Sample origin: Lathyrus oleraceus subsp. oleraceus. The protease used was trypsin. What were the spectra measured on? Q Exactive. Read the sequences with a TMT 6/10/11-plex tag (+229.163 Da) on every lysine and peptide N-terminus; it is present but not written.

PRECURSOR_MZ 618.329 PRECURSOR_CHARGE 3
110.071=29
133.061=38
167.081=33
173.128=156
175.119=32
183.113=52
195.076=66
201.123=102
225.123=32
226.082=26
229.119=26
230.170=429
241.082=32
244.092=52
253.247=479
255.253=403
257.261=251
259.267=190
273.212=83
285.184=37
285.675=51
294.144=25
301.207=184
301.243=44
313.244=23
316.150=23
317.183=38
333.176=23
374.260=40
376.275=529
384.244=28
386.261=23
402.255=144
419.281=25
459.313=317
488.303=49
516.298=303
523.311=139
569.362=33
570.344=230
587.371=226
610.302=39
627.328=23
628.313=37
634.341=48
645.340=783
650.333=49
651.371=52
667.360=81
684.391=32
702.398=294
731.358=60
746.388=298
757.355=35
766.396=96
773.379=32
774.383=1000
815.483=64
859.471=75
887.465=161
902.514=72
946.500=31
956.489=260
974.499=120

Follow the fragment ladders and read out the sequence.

Precursor neutral mass is 1851.965 Da (m/z 618.329, charge state 3+).

The y series goes from the C-terminus, and its starting value is water plus a proton (19.018):
y1 376.275: +357.257 = K(+229.16)
y2 523.311: +147.036 = M(+15.99)
y3 651.371: +128.060 = Q
y4 766.396: +115.025 = D
From the last y ion to the intact peptide (MH+): 1086.58 = an open gap

The b ions, taken from the N-terminus, build up from a proton (1.007):
b1 301.207: +300.200 = A with the terminal +229.16
b2 402.255: +101.048 = T
b3 516.298: +114.043 = N
b4 645.340: +129.042 = E
b5 774.383: +129.043 = E
b6 887.465: +113.082 = L/I
b7 974.499: +87.034 = S

Across the two ladders, b 974.499 to the complement of y 766.396: 113.08 = L/I

Result: ATNEELSLDQM(ox)K, 1851.965 Da (calculated). Telling L from I takes more than these masses.

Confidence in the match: 0.99
Fragment annotation: 173.13 [int LS-CO]; 183.11 [int LS-H2O]; 201.12 [int LS]; 226.08 [int NE-H2O]; 229.12 [int LD]; 230.17 [cleaved tag]; 244.09 [int NE]; 273.21 [a1]; 301.21 [b1]; 316.15 [int SLD]; 374.26 [a2]; 376.28 [y1]; 384.24 [b2-H2O]; 402.26 [b2]; 459.31 [y2-CH4SO]; 488.30 [a3]; 516.30 [b3]; 523.31 [y2]; 587.37 [y3-CH4SO]; 627.33 [b4-H2O]; 628.31 [b4-NH3]; 634.34 [y3-NH3]; 645.34 [b4]; 651.37 [y3]; 702.40 [y4-CH4SO]; 746.39 [a5]; 757.36 [b5-NH3]; 766.40 [y4]; 774.38 [b5]; 815.48 [y5-CH4SO]; 859.47 [a6]; 887.47 [b6]; 902.51 [y6-CH4SO]; 946.50 [a7]; 956.49 [b7-H2O]; 974.50 [b7]